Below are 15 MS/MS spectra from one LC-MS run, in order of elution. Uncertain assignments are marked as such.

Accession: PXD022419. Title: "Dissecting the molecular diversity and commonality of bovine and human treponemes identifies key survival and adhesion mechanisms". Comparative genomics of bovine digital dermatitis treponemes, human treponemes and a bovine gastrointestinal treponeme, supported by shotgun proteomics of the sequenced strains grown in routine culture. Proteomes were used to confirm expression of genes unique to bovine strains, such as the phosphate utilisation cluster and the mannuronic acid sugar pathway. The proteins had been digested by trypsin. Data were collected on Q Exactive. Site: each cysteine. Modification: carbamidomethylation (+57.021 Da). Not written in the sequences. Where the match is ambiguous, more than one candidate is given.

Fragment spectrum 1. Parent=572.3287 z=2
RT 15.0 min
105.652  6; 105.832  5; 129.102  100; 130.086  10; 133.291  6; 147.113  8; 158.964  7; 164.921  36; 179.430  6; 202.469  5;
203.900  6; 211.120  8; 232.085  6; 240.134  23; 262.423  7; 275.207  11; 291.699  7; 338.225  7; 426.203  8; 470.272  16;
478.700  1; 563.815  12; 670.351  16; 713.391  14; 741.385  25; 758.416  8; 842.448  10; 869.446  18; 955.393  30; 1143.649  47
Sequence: ARLEAEAQKK
Confidence: 99%
Could also be: nothing close
Modifications: none
Share of listed intensity explained: 61%
From protein: FTR1 family iron permease (FUT82_07540, A0A0B7H0Z9)
Neutral mass: 1142.643 Da
Labelled peaks: y1-H2O+ 129.102 | p+ 1143.649 | b7+ 741.385 | b8+ 869.446 | b6+ 670.351 | b4+ 470.272 | a7+ 713.391 | p-NH3++ 563.815 | y2+ 275.207 | y1-NH3+ 130.086 | y1+ 147.113 | b2-NH3+ 211.120

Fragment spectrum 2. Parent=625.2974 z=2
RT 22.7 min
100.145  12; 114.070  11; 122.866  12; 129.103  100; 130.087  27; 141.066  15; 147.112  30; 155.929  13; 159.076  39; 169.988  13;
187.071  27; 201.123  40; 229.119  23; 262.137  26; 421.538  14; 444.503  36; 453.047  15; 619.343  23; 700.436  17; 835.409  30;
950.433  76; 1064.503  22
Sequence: ADIDTDRMNAK
Confidence: 99%
Could also be: nothing close
Modifications: none
Share of listed intensity explained: 63%
Neutral mass: 1248.580 Da
Labelled peaks: y1-H2O+ 129.103 | y8+ 950.433 | y2-NH3+ 201.123 | a2+ 159.076 | y1+ 147.112 | y7+ 835.409 | b2+ 187.071 | y1-NH3+ 130.087 | int(DI) 229.119

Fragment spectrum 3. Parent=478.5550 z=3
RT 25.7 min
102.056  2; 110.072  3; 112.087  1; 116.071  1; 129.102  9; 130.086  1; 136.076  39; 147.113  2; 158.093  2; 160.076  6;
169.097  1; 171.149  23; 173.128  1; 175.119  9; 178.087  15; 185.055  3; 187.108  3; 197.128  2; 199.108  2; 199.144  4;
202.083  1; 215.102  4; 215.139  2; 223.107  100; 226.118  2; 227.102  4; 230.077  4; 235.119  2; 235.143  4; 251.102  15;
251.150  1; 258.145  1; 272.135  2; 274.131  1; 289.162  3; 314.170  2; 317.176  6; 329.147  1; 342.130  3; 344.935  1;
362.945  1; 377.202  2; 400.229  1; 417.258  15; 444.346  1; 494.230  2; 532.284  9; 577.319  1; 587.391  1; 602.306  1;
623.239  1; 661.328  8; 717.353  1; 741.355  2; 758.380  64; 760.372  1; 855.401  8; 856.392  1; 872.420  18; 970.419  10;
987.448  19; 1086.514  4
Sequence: HPGGCNAYSITEK
Confidence: 90%
Could also be: nothing close
Modifications: only the fixed ones
Share of listed intensity explained: 15%
From protein: MBL fold metallo-hydrolase (FUT82_13275, A0A0B7GRV1)
Neutral mass: 1432.643 Da
Labelled peaks: Y immonium 136.076 | y1-H2O+ 129.102 | y5++ 289.162 | H immonium 110.072 | b2+ 235.119 | y3+ 377.202 | E immonium 102.056 | y1+ 147.113 | y2-H2O+ 258.145 | b6+ 623.239 | y5+ 577.319 | y1-NH3+ 130.086 | b3-H2O+ 274.131
Apparently also in the isolation window: SYVVDNPEDKNR, charge 3, m/z 479.23; its peaks: y1+ 175.119 | b2+ 251.102 | y3+ 417.258 | y4+ 532.284 | y5+ 661.328 | y6+ 758.380 | y7+ 872.420 | y8+ 987.448 | y9+ 1086.514

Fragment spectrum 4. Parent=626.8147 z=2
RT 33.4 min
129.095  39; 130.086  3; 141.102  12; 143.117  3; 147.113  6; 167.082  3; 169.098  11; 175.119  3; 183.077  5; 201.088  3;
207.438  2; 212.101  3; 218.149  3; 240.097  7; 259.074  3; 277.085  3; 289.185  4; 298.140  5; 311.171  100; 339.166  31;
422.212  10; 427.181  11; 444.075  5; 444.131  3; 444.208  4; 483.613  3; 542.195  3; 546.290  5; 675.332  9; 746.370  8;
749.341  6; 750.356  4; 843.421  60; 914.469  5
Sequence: (pyro)-QAGVAPAEEQAAK
Confidence: 99%
Could also be: nothing close
Modifications: cyclisation to pyroglutamate on the N-terminus
Share of listed intensity explained: 78%
From protein: V-type ATP synthase subunit E (atpE, A0A0B7GQ60)
Neutral mass: 1251.615 Da
Labelled peaks: a4+ 311.171 | y8+ 843.421 | b4+ 339.166 | int(AP-CO) 141.102 | int(PAEE) 427.181 | int(AP) 169.098 | y8++ 422.212 | y6+ 675.332 | y7+ 746.370 | b3+ 240.097 | y1+ 147.113 | y5+ 546.290 | int(PAE) 298.140 | b2+ 183.077 | y9+ 914.469 | y3+ 289.185 | int(AE) 201.088 | a3+ 212.101 | y1-NH3+ 130.086 | y2+ 218.149

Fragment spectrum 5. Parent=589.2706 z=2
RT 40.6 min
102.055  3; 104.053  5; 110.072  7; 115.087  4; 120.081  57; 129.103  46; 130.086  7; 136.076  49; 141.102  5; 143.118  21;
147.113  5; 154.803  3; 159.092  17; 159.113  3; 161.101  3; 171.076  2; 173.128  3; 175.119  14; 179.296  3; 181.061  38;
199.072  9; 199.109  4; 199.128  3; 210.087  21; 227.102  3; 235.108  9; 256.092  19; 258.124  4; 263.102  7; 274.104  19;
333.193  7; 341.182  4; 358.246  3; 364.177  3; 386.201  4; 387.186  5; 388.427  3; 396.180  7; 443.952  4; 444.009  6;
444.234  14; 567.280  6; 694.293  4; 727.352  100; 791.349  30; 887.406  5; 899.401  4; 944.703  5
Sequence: ESGIPADM(ox)WR
Confidence: 90%
Could also be: nothing close
Modifications: oxidation on M8
Share of listed intensity explained: 42%
From protein: Methionine--tRNA ligase (metG, A0A0B7GWC0)
Neutral mass: 1176.527 Da
Labelled peaks: y6-CH4SO+ 727.352 | y6+ 791.349 | b3-H2O+ 256.092 | b3+ 274.104 | W immonium 159.092 | y1+ 175.119 | y3-CH4SO+ 444.234 | b2-H2O+ 199.072 | y6++ 396.180 | M immonium 104.053 | y7-NH3+ 887.406 | b4+ 387.186 | y5+ 694.293 | y6-CH4SO++ 364.177 | a1+ 102.055

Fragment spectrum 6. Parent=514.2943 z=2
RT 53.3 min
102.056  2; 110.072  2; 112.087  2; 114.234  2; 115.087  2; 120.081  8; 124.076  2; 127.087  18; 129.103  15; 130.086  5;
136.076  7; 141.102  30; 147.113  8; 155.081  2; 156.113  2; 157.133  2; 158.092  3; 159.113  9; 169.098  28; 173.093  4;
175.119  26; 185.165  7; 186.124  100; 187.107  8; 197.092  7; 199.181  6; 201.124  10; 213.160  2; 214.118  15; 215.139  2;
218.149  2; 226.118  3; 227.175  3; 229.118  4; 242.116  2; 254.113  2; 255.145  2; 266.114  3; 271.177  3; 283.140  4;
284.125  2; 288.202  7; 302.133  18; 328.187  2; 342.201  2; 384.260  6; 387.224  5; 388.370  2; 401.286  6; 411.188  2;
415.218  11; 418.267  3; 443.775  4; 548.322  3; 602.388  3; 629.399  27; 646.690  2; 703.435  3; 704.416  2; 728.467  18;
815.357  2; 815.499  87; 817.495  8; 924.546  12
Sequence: (pyro)-QAAATALSLAK
Confidence: 90%
Could also be: nothing close
Modifications: cyclisation to pyroglutamate on the N-terminus
Share of listed intensity explained: 9%
Neutral mass: 1026.574 Da
Labelled peaks: y1-H2O+ 129.103 | y2-NH3+ 201.124 | y1+ 147.113 | y1-NH3+ 130.086 | a3+ 226.118 | y4+ 418.267 | y7+ 703.435 | y6+ 602.388 | b3+ 254.113 | a2+ 155.081 | y2+ 218.149
Apparently also in the isolation window: NVSVDIILR, charge 2, m/z 514.81; its peaks: y1+ 175.119 | b2+ 214.118 | y2+ 288.202 | y3+ 401.286 | y5+ 629.399 | y6+ 728.467 | y7+ 815.499

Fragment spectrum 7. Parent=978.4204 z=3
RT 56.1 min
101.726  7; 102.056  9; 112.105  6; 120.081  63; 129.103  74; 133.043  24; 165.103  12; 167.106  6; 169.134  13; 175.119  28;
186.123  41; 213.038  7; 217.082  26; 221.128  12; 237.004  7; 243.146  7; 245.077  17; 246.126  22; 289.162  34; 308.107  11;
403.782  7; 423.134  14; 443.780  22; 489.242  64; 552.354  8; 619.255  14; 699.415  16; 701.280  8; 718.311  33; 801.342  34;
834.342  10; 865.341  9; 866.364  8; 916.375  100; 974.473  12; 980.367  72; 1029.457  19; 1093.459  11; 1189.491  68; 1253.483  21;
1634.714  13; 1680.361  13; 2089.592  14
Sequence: LGGKPVFCDVDEDTFCIDM(ox)NDAENR
Confidence: 90%
Could also be: nothing close
Modifications: oxidation on M19
Share of listed intensity explained: 62%
Neutral mass: 2932.239 Da
Labelled peaks: y8-CH4SO+ 916.375 | y8+ 980.367 | y10-CH4SO+ 1189.491 | y4+ 489.242 | F immonium 120.081 | y2+ 289.162 | y6+ 718.311 | y1+ 175.119 | C(cam) immonium 133.043 | y10+ 1253.483 | y9-CH4SO+ 1029.457 | b7+ 699.415 | int(PVFCD) 619.255 | int(FCD) 423.134 | b9+ 974.473 | y9+ 1093.459 | y7+ 865.341 | E immonium 102.056 | b6+ 552.354 | y6-NH3+ 701.280 | int(GGK) 243.146

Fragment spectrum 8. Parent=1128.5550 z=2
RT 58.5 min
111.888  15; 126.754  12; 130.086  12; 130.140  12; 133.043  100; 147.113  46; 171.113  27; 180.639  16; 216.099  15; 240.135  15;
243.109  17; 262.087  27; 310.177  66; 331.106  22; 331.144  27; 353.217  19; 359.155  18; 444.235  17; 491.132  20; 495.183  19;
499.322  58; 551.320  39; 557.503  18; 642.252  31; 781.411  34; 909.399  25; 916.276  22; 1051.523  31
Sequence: LGLCTCSINQNTLTEQIYK
Confidence: 90%
Could also be: nothing close
Modifications: only the fixed ones
Share of listed intensity explained: 47%
From protein: CTP synthase (pyrG, A0A0B7GX09)
Neutral mass: 2255.095 Da
Labelled peaks: C(cam) immonium 133.043 | y2+ 310.177 | y1+ 147.113 | y4+ 551.320 | y6+ 781.411 | b2+ 171.113 | int(GLC) 331.144 | int(TEQ) 359.155 | y1-NH3+ 130.086

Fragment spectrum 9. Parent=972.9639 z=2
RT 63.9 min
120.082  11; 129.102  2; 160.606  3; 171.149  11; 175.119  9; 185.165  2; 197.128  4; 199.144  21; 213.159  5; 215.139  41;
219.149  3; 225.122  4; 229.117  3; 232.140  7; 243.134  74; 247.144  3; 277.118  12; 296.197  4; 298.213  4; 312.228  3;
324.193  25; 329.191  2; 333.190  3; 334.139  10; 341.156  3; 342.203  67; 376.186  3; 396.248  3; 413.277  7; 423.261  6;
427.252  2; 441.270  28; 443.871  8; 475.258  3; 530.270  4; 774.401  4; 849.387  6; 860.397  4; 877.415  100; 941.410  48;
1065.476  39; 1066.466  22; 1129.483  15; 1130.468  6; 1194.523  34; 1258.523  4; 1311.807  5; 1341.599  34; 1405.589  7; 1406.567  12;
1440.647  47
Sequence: EIVVVFEGMPSYGGM(ox)TGR
Confidence: 98%
Could also be: nothing close
Modifications: oxidation on M15
Share of listed intensity explained: 82%
From protein: Tyrosine phenol-lyase (tpl, A0A0B7GY79)
Neutral mass: 1943.913 Da
Labelled peaks: y9-CH4SO+ 877.415 | b2+ 243.134 | b3+ 342.203 | y9+ 941.410 | a2+ 215.139 | y11-CH4SO+ 1065.476 | y13-CH4SO+ 1341.599 | y12-CH4SO+ 1194.523 | b4+ 441.270 | b3-H2O+ 324.193 | int(VV) 199.144 | y11+ 1129.483 | int(FE) 277.118 | F immonium 120.082 | int(VV-CO) 171.149 | int(FEG) 334.139 | y1+ 175.119 | y13+ 1405.589 | y2+ 232.140 | a4+ 413.277 | b4-H2O+ 423.261 | int(IV) 213.159 | y6-CH4SO+ 530.270 | int(VVV) 298.213 | b2-H2O+ 225.122 | y12+ 1258.523 | int(VFE) 376.186 | int(IVV) 312.228 | y3+ 333.190 | int(VVFE) 475.258 | int(VF) 247.144 | int(VF-CO) 219.149 | int(IV-CO) 185.165

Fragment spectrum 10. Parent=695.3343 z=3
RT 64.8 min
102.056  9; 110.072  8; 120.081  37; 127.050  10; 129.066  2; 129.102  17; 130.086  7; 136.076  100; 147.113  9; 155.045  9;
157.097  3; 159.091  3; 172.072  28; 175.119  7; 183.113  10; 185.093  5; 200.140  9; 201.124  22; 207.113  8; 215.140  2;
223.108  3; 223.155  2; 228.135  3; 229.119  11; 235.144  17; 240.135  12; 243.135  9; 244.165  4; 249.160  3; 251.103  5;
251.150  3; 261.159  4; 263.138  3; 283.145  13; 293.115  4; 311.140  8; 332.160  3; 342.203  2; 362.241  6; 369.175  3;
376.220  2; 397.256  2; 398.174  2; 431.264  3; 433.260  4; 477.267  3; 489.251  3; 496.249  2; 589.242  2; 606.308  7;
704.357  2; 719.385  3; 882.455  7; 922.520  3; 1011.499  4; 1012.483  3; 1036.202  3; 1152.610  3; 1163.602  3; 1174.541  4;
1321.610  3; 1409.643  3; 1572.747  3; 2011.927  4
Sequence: GNLEVYSFYEYIEDSKK
Confidence: 99%
Could also be: nothing close
Modifications: none
Share of listed intensity explained: 73%
From protein: ClbS/DfsB family four-helix bundle protein (HMPREF9195_00125, A0AA87NSX0)
Neutral mass: 2082.981 Da
Labelled peaks: Y immonium 136.076 | F immonium 120.081 | b2+ 172.072 | int(EV-CO) 201.124 | y1-H2O+ 129.102 | int(VY-CO) 235.144 | int(FY-CO) 283.145 | int(EV) 229.119 | int(LE) 243.135 | int(NL-CO) 200.140 | b2-NH3+ 155.045 | E immonium 102.056 | y1+ 147.113 | int(FY) 311.140 | y7+ 882.455 | y5+ 606.308 | y1-NH3+ 130.086 | y3+ 362.241 | int(YS) 251.103 | y9+ 1174.541 | int(YE) 293.115 | y8+ 1011.499 | int(NL) 228.135 | y10+ 1321.610 | y6+ 719.385 | int(YS-CO) 223.108 | y4+ 477.267 | int(VY) 263.138 | int(LE-CO) 215.140 | b5-NH3+ 496.249 | int(LEV) 342.203

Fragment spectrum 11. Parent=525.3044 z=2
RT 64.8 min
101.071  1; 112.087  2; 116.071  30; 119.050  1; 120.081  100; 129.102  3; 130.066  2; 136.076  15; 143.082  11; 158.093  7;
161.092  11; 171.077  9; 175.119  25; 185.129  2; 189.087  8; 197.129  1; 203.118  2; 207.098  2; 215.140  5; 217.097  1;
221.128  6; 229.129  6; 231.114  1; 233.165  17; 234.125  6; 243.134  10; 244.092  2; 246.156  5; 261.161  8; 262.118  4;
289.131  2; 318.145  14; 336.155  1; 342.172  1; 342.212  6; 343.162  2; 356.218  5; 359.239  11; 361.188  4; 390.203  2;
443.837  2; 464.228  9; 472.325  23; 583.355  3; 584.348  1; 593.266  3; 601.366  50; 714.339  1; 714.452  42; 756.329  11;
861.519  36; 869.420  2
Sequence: STFLEILAR
Confidence: 99%
Could also be: nothing close
Modifications: none
Share of listed intensity explained: 77%
From protein: Uncharacterized protein (FUT82_00345, A0A0B7GWF0)
Neutral mass: 1048.594 Da
Labelled peaks: F immonium 120.081 | y5+ 601.366 | y6+ 714.452 | y7+ 861.519 | y1+ 175.119 | y4+ 472.325 | int(FL-CO) 233.165 | b3-H2O+ 318.145 | a2+ 161.092 | y3+ 359.239 | int(LE) 243.134 | b2-H2O+ 171.077 | b2+ 189.087 | int(FL) 261.161 | y1-NH3+ 158.093 | y3-NH3+ 342.212 | y2-NH3+ 229.129 | y2+ 246.156 | int(LE-CO) 215.140 | int(LEI) 356.218 | y5-H2O+ 583.355 | int(FLE) 390.203 | R-NH3 immonium 112.087 | int(LA) 185.129 | b3+ 336.155
Apparently also in the isolation window: NFVDQVIYEGTMR, charge 3, m/z 524.59; its peaks: b2+ 262.118 | b3+ 361.188 | y4+ 464.228 | y5+ 593.266 | y6+ 756.329 | y7+ 869.420

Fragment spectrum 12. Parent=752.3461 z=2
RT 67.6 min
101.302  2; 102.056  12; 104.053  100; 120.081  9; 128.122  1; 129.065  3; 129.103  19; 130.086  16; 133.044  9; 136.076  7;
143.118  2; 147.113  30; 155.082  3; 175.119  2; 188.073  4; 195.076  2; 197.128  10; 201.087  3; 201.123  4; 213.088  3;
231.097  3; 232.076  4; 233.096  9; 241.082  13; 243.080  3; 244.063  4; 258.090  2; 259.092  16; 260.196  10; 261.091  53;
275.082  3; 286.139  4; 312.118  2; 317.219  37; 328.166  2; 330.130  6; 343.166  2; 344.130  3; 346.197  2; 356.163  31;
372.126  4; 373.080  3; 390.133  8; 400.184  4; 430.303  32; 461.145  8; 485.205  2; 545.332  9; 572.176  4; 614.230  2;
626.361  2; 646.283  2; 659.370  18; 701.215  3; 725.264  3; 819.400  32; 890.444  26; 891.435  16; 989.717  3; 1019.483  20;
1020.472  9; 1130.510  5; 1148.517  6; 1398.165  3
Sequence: (pyro)-QIMEEACNDLGLK
Confidence: 99%
Could also be: nothing close
Modifications: cyclisation to pyroglutamate on the N-terminus
Share of listed intensity explained: 84%
From protein: DUF3798 domain-containing protein (FUT82_04205, A0A0B7GZD5)
Neutral mass: 1502.678 Da
Labelled peaks: M immonium 104.053 | int(ME) 261.091 | y3+ 317.219 | y7+ 819.400 | y4+ 430.303 | b3+ 356.163 | y1+ 147.113 | y8+ 890.444 | y9+ 1019.483 | y1-H2O+ 129.103 | y6+ 659.370 | y1-NH3+ 130.086 | int(EE) 259.092 | int(EE-H2O) 241.082 | E immonium 102.056 | a2+ 197.128 | y2+ 260.196 | int(ME-CO) 233.096 | C(cam) immonium 133.044 | y5+ 545.332 | int(MEE) 390.133 | int(ACND) 461.145 | int(EEA) 330.130 | y10+ 1148.517 | y10-H2O+ 1130.510 | int(NDLG) 400.184 | int(AC) 232.076 | int(DLG) 286.139 | int(CN) 275.082 | int(EA) 201.087 | int(EE-CO) 231.097 | int(ME-H2O) 243.080 | b4+ 485.205 | a3+ 328.166 | int(EEA-H2O) 312.118

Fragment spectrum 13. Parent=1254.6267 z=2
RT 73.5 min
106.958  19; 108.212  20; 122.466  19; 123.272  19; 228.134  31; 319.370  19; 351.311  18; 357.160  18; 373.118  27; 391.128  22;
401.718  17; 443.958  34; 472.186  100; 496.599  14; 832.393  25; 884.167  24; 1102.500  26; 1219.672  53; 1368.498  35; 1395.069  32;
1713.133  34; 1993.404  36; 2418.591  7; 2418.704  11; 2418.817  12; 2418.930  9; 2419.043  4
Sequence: VQCTEITQEAEPCVDVLYLLK
Confidence: 60%
Could also be: other (40%)
Neutral mass: 2507.239 Da
Labelled peaks: b4-NH3+ 472.186 | y10+ 1219.672 | b2+ 228.134 | int(CTE-H2O) 373.118 | b7+ 832.393 | int(CTE) 391.128 | int(PCV) 357.160

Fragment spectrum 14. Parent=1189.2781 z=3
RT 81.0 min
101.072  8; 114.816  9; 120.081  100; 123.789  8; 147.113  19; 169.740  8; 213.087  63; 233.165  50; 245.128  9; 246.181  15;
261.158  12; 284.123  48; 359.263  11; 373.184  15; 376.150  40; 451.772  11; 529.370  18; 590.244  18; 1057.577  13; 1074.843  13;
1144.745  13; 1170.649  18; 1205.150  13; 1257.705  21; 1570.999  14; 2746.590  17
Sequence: FLPDYVDEQKTGIFPADPFQSLDQEGVGLLVK
Confidence: 60%
Could also be: other (40%)
Neutral mass: 3564.812 Da
Labelled peaks: F immonium 120.081 | int(PD) 213.087 | a2+ 233.165 | int(PAD) 284.123 | int(PDY) 376.150 | y12+ 1257.705 | y1+ 147.113 | int(PDYVD) 590.244 | y5+ 529.370 | int(PFQ) 373.184 | y2+ 246.181 | y10+ 1057.577 | b2+ 261.158 | y3+ 359.263 | int(FP) 245.128 | Q immonium 101.072

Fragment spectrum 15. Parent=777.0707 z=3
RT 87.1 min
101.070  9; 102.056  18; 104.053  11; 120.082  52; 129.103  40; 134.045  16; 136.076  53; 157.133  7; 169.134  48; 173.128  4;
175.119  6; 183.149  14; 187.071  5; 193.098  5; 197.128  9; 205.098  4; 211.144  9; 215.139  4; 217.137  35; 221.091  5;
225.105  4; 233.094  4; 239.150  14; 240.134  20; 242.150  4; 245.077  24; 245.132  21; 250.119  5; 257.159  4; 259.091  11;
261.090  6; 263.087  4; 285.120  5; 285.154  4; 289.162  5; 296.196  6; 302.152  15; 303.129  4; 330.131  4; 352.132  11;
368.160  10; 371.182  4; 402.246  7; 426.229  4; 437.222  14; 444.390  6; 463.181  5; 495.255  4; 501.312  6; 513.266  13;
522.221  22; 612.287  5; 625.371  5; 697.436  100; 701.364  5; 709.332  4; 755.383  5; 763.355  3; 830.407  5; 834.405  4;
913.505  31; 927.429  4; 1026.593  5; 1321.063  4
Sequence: FGEEVFFAVNYITDPVVIGGR
Confidence: 99%
Could also be: nothing close
Modifications: none
Share of listed intensity explained: 38%
From protein: Uncharacterized protein (FUT82_14460, A0A0B7GZG6)
Neutral mass: 2328.190 Da
Labelled peaks: y7+ 697.436 | Y immonium 136.076 | F immonium 120.082 | y9+ 913.505 | E immonium 102.056 | y4+ 402.246 | y5+ 501.312 | y1+ 175.119 | int(PVV) 296.196 | b4+ 463.181 | y3+ 289.162 | y10+ 1026.593 | b2+ 205.098 | int(AVN) 285.154 | b8+ 927.429